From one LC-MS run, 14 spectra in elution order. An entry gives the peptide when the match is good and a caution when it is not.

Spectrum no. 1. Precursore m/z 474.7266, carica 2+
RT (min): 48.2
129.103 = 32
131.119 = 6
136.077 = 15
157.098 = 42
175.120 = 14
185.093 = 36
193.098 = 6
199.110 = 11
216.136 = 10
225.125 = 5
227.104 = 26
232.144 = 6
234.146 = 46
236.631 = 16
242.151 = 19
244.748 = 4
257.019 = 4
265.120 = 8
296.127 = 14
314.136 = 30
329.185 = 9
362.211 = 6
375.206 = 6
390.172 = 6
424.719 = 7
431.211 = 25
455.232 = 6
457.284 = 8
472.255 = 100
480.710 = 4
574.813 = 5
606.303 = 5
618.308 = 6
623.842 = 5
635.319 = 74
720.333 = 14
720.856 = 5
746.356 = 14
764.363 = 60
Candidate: SPEYPE(me)GR
Conf.: fairly confident
Close rivals: none found
Modifications: methylation on E6
Formula: C41H61N11O15
Source protein: Acetyl-CoA carboxylase 1 (ACACA, Q13085)
Stretches of unproven order: P5-E6
Ions assigned:
* 472.255 = y4
* 635.319 = y5
* 764.363 = y6
* 157.098 = a2
* 185.093 = b2
* 314.136 = b3
* 227.104 = internal PE
* 431.211 = y7++
* 236.631 = y4++
* 136.077 = immonium Y
* 175.120 = y1
* 296.127 = b3-H2O
* 746.356 = y6-H2O
* 199.110 = internal PE-CO
* 455.232 = y4-NH3
* 232.144 = y2
* 390.172 = internal PEY

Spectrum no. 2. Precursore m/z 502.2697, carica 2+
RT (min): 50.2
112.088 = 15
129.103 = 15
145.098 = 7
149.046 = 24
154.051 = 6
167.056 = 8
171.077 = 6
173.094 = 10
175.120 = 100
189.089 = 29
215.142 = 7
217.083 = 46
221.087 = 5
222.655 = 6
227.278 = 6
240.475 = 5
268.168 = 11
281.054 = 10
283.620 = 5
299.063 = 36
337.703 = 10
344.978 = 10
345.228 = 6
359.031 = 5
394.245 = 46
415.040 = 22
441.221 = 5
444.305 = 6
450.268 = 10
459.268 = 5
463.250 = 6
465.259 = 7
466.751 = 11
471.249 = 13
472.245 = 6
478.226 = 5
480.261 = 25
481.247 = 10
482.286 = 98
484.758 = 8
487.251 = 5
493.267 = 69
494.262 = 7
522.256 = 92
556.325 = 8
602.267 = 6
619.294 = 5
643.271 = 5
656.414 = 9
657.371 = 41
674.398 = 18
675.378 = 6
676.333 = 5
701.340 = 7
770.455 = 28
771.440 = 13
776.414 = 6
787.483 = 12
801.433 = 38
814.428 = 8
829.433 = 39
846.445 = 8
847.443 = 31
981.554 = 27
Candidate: ATLVDHGIR + a sodium ion in place of a proton (+21.982 Da) (site open)
Conf.: fairly confident
Close rivals: none found
Source protein: Acetyl-CoA carboxylase 1 (ACACA, Q13085)
Ions assigned:
* 175.120 = y1
* 482.286 = y4
* 522.256 = b5
* 493.267 = precursor-H2O++
* 829.433 = b8
* 801.433 = a8
* 112.088 = immonium R-NH3
* 268.168 = b3-H2O
* 466.751 = y8++
* 173.094 = b2
* 814.428 = y7-NH3
* 215.142 = internal TL
* 465.259 = y4-NH3
* 145.098 = a2
* 701.340 = y6-NH3
* 494.262 = a5
* 602.267 = y5-NH3
* 345.228 = y3
* 619.294 = y5

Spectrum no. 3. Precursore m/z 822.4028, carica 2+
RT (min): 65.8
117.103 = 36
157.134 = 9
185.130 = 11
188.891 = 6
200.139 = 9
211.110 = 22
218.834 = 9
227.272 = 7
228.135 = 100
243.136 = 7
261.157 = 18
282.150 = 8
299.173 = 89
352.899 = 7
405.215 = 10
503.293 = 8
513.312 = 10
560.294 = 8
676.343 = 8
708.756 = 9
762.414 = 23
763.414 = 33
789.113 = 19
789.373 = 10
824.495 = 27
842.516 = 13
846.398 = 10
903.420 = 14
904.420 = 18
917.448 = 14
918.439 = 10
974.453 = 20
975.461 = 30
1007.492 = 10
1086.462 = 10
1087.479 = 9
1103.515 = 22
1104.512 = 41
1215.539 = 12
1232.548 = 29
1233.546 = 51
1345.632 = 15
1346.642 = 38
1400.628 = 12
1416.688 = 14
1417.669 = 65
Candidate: VQALEEANND(cam)LENK
Conf.: tentative
Close rivals: VQALEEANNDLE(cam)NK (doubtful)
Ions assigned, assuming the first:
* 228.135 = b2
* 299.173 = b3
* 1232.548 = y10
* 211.110 = b2-NH3
* 974.453 = y8
* 261.157 = y2
* 1345.632 = y11
* 903.420 = y7
* 789.373 = y6
* 200.139 = a2
* 282.150 = b3-NH3

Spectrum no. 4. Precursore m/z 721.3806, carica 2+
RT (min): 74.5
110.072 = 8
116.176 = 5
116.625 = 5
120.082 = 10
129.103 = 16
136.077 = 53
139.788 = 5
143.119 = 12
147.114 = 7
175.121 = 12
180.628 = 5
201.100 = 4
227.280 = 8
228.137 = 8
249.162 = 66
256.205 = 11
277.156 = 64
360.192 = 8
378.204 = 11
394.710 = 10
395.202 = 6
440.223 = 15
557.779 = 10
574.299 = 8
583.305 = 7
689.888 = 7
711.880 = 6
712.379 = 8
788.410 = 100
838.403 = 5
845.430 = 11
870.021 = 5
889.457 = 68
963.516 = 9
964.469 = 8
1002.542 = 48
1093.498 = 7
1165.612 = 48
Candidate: YLYLTPQD(-h2o)YKR
Conf.: leaning
Close rivals: none found
Ions assigned:
* 788.410 = y6
* 889.457 = y7
* 249.162 = a2
* 277.156 = b2
* 136.077 = immonium Y
* 1165.612 = y9
* 1002.542 = y8
* 440.223 = b3
* 175.121 = y1
* 378.204 = internal YLT
* 394.710 = y6++
* 360.192 = internal YLT-H2O
* 574.299 = y9-H2O++
* 712.379 = precursor-H2O++
* 583.305 = y9++

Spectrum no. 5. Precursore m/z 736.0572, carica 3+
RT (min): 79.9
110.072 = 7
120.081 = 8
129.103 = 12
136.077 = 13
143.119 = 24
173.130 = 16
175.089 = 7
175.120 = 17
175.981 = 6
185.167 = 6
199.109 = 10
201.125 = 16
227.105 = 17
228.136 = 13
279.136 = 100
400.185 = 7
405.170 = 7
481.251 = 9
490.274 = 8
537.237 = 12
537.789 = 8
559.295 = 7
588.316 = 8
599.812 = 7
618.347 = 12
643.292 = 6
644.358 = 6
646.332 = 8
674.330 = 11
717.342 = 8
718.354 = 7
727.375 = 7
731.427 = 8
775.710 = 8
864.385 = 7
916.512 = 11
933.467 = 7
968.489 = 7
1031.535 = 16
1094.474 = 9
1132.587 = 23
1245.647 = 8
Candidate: KIH(cam)NANPELTDGQIQAMLR
Conf.: tentative
Close rivals: KIHNANPE(cam)LTDGQIQAMLR (doubtful)
Ions assigned, assuming the first:
* 1132.587 = y10
* 175.120 = y1
* 1031.535 = y9
* 618.347 = y5
* 916.512 = y8
* 674.330 = b12++
* 481.251 = b8++
* 731.427 = y6
* 1245.647 = y11
* 588.316 = b10++
* 490.274 = y4
* 537.789 = b9++
* 727.375 = y13-H2O++
* 718.354 = b6-NH3
* 110.072 = immonium H

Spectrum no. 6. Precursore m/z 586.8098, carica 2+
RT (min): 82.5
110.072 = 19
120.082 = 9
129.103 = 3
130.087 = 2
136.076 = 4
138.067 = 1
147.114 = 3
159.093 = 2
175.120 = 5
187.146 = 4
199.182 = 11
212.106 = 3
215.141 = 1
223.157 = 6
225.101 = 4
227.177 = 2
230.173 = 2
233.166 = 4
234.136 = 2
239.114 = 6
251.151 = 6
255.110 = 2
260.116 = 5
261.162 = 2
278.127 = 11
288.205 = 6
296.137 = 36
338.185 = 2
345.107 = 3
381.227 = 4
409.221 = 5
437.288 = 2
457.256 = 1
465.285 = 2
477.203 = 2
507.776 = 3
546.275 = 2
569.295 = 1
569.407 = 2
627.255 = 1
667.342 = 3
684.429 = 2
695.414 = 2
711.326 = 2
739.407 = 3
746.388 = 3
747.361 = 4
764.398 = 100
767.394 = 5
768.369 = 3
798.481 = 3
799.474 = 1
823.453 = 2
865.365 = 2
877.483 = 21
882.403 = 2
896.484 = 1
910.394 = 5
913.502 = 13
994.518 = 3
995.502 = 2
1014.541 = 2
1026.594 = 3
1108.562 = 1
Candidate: ASHLPSYELR
Conf.: confident
Close rivals: none found
Modifications: none
Formula: C52H81N15O16
Termini: one end was not made by the enzyme
Stretches of unproven order: A1-S2, S6-E8
Ions assigned:
* 764.398 = y6
* 296.137 = b3
* 877.483 = y7
* 110.072 = immonium H
* 278.127 = b3-H2O
* 251.151 = internal HL
* 288.205 = y2
* 223.157 = internal HL-CO
* 409.221 = b4
* 175.120 = y1
* 381.227 = a4
* 136.076 = immonium Y
* 225.101 = internal SH
* 746.388 = y6-H2O
* 667.342 = y5
* 507.776 = y8++
* 338.185 = internal SHL
* 477.203 = internal PSYE
* 1014.541 = y8

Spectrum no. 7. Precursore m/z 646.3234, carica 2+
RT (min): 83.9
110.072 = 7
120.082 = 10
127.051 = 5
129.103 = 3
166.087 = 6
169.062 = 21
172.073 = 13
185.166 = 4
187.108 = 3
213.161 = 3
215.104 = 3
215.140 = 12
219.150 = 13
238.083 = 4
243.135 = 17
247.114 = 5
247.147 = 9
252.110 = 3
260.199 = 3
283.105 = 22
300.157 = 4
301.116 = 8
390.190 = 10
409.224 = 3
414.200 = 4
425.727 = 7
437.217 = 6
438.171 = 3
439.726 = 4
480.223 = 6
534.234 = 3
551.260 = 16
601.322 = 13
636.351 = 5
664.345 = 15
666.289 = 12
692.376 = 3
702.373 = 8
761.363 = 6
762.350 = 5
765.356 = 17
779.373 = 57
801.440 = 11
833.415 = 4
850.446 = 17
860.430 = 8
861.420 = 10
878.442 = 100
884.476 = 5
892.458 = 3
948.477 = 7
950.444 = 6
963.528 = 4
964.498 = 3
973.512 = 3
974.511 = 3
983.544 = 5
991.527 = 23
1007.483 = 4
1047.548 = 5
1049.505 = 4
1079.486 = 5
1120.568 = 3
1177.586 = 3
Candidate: unknown

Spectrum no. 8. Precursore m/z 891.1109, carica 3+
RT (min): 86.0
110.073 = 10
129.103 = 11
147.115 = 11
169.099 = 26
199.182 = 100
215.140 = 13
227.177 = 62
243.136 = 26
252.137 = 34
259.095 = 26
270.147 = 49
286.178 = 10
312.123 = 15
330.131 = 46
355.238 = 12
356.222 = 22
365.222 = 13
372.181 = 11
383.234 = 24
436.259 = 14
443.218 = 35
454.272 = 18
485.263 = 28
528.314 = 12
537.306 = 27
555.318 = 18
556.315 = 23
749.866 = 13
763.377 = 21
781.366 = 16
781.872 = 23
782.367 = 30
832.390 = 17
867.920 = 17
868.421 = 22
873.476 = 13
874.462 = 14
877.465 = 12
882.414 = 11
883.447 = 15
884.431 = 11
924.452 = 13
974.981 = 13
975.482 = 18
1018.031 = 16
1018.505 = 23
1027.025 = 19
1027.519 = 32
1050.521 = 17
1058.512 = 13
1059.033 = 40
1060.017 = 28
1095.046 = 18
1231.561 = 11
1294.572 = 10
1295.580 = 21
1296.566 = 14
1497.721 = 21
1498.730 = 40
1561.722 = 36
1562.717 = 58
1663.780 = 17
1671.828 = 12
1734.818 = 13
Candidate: IIEEAPATIATPAVFEHM(ox)EQC(cam)AVK
Conf.: tentative
Close rivals: none found
Ions assigned:
* 199.182 = a2
* 227.177 = b2
* 1562.717 = y13 isotope
* 270.147 = internal PAT
* 330.131 = internal EEA
* 1561.722 = y13
* 443.218 = internal IEEA
* 252.137 = internal PAT-H2O
* 782.367 = y13++ 2nd isotope
* 485.263 = b4
* 383.234 = internal PATI
* 781.872 = y13++ isotope
* 356.222 = b3
* 1497.721 = y13-CH4SO
* 454.272 = internal PATIA
* 555.318 = internal PATIAT
* 781.366 = y13++
* 312.123 = internal EEA-H2O
* 1058.512 = y19++
* 129.103 = y1-H2O
* 372.181 = internal IEE
* 147.115 = y1
* 1294.572 = y10
* 286.178 = internal ATI
* 110.073 = immonium H

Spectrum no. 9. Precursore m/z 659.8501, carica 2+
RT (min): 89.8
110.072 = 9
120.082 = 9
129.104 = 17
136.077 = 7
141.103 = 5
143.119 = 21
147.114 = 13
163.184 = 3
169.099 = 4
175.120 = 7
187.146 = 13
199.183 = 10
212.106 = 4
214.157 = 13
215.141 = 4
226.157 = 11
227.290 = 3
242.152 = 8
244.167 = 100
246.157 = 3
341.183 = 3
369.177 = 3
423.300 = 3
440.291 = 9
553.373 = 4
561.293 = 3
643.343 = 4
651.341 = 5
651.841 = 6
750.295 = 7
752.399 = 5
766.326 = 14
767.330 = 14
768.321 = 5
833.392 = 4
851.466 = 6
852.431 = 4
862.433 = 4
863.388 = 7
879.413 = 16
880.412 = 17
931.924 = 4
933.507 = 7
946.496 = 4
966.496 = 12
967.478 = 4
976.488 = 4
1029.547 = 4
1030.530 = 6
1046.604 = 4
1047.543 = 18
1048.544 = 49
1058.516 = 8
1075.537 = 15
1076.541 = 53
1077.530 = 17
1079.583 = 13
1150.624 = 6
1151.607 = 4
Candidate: none found

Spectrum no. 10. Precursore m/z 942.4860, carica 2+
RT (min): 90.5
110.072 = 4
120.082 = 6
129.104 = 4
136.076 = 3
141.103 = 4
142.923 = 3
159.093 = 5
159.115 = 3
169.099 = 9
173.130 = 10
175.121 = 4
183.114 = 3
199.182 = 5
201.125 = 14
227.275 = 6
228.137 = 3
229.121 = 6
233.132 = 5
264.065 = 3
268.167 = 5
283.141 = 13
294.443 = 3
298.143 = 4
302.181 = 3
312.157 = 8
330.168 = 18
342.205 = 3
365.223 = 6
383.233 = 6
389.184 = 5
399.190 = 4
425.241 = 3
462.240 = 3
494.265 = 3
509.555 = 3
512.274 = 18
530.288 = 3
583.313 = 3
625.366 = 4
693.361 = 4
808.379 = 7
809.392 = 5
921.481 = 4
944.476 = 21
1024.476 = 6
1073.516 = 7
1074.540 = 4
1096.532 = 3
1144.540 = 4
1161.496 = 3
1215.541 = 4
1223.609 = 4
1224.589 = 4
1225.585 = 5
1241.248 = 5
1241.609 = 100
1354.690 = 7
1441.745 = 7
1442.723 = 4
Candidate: no confident match

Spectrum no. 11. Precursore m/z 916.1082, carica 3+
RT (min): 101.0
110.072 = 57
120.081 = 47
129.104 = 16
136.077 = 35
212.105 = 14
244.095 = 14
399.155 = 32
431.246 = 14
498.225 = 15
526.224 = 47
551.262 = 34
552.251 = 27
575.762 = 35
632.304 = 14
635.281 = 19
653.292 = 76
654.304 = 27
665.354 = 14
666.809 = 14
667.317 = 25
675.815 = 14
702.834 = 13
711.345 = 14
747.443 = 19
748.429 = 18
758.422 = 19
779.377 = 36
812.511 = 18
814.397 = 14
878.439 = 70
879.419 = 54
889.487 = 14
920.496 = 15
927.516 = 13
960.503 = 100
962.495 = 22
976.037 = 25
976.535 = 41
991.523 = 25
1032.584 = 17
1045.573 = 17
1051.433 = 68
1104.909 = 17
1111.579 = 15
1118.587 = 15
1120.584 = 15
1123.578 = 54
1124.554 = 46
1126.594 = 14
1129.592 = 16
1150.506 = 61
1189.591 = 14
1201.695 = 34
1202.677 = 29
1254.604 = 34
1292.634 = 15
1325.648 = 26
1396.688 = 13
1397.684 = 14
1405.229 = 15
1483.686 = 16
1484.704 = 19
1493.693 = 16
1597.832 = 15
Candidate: HGEEVTPE(cam)DVLSAAMYPDVFAHFK
Conf.: doubtful
Close rivals: HGEEVTPED(cam)VLSAAMYPDVFAHFK (doubtful)
Ions assigned, assuming the first:
* 960.503 = y8
* 653.292 = b6
* 1051.433 = b9
* 1150.506 = b10
* 110.072 = immonium H
* 1123.578 = y9
* 120.081 = immonium F
* 526.224 = b9++
* 575.762 = b10++
* 136.077 = immonium Y
* 1254.604 = y10
* 399.155 = internal PE(cam)D
* 552.251 = b5
* 654.304 = y11-H2O++
* 1325.648 = y11
* 635.281 = b6-H2O
* 748.429 = y6
* 129.104 = y1-H2O
* 1483.686 = y13
* 498.225 = internal PE(cam)DV
* 666.809 = b12-H2O++
* 1397.684 = y12 isotope
* 675.815 = b12++
* 711.345 = b13++
* 431.246 = y3
* 632.304 = b11++
* 1396.688 = y12

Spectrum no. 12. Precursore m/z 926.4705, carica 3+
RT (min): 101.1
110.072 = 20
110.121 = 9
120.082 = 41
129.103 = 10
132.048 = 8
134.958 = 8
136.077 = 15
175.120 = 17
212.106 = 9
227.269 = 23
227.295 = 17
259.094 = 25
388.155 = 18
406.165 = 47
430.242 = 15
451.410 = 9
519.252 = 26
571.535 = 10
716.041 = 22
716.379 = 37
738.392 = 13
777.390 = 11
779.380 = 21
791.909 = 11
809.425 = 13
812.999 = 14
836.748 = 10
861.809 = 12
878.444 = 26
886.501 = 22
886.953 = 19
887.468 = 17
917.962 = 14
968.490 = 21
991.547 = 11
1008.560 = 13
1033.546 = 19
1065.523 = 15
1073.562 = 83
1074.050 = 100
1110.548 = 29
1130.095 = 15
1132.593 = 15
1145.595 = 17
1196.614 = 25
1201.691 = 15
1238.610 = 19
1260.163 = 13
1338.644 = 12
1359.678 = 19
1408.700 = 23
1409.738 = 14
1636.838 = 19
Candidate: EEFLIPIYHQVAVQFADLHD(-h2o)TPGR
Conf.: tentative
Close rivals: EEFLIPIYHQVAVQFAD(-h2o)LHDTPGR (tentative)
Source protein: Acetyl-CoA carboxylase 1 (ACACA, Q13085)
Ions assigned, assuming the first:
* 1073.562 = y19++
* 406.165 = b3
* 120.082 = immonium F
* 1110.548 = y10
* 878.444 = y16-NH3++
* 519.252 = b4
* 259.094 = b2
* 1408.700 = y13
* 968.490 = y17++
* 110.072 = immonium H
* 886.953 = y16++
* 1238.610 = y11
* 388.155 = b3-H2O
* 175.120 = y1
* 1130.095 = y20++
* 136.077 = immonium Y
* 430.242 = y4
* 809.425 = y15-H2O++
* 1260.163 = y22++
* 777.390 = y7

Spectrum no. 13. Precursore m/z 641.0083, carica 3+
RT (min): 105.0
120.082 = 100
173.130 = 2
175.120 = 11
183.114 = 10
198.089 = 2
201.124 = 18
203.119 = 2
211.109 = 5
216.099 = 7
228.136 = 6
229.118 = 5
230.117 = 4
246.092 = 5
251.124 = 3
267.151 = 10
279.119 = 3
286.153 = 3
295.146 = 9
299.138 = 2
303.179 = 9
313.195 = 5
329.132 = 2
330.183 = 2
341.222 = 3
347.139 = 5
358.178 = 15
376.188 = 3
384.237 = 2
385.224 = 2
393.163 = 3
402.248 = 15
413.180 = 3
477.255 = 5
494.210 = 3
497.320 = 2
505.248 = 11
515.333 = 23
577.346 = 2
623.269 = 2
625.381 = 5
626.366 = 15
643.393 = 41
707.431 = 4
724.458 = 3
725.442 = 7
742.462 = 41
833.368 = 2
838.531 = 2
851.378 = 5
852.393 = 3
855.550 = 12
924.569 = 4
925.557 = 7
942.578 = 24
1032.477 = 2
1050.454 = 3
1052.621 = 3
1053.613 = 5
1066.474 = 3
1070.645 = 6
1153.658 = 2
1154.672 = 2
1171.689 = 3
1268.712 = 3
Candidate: EVFFMNT(-h2o)QSIVQLVQR
Conf.: leaning
Close rivals: none found
Ions assigned:
* 120.082 = immonium F
* 643.393 = y5
* 742.462 = y6
* 942.578 = y8
* 515.333 = y4
* 201.124 = a2
* 402.248 = y3
* 626.366 = y5-NH3
* 358.178 = b3-H2O
* 855.550 = y7
* 505.248 = b4-H2O
* 175.120 = y1
* 267.151 = internal FF-CO
* 303.179 = y2
* 295.146 = internal FF
* 925.557 = y8-NH3
* 725.442 = y6-NH3
* 216.099 = internal QS
* 1070.645 = y9
* 228.136 = internal VQ
* 211.109 = b2-H2O
* 851.378 = b7
* 246.092 = internal MN
* 229.118 = b2
* 1053.613 = y9-NH3
* 924.569 = y8-H2O
* 251.124 = internal FM-CO
* 341.222 = internal IVQ
* 1052.621 = y9-H2O
* 413.180 = internal NT(-h2o)QS
* 286.153 = y2-NH3
* 1066.474 = b9
* 376.188 = b3
* 393.163 = internal FMN
* 279.119 = internal FM
* 385.224 = y3-NH3
* 329.132 = internal MNT(-h2o)
* 497.320 = y4-H2O
* 577.346 = y10++
* 299.138 = internal T(-h2o)QS
* 198.089 = internal NT(-h2o)
* 838.531 = y7-NH3
* 384.237 = y3-H2O
* 833.368 = b7-H2O

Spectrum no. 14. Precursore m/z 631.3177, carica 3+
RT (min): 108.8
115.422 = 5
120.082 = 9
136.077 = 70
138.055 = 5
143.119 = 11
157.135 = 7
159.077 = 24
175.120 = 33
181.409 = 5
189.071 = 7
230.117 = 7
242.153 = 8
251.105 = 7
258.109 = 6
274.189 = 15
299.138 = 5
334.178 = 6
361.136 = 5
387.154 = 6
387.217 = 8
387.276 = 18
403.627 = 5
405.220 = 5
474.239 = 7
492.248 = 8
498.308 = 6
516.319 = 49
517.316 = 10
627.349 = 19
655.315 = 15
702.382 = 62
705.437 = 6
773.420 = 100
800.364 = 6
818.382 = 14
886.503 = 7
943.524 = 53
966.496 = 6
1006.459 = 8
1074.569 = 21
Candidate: YSLQYYMGLAE(cam)ELVR
Conf.: leaning
Close rivals: none found
Ions assigned:
* 773.420 = y6
* 136.077 = immonium Y
* 702.382 = y5
* 943.524 = y8
* 516.319 = y4
* 175.120 = y1
* 1074.569 = y9
* 387.276 = y3
* 274.189 = y2
* 655.315 = b5
* 818.382 = b6
* 387.217 = y6++
* 242.153 = internal LQ
* 492.248 = b4
* 474.239 = b4-H2O
* 886.503 = y7
* 251.105 = b2
* 230.117 = internal AE(cam)-CO
* 189.071 = internal MG
* 498.308 = y4-H2O
* 258.109 = internal AE(cam)
* 800.364 = b6-H2O
* 387.154 = internal AE(cam)E

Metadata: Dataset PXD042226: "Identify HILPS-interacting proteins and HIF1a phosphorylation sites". The biological material was derived from Homo sapiens. Sample details: material: RNA pull-down eluate; treatment: bait: biotinylated antisense HILPS RNA (control). Protease used: trypsin. Recorded with HCD fragmentation (instrument: Q Exactive).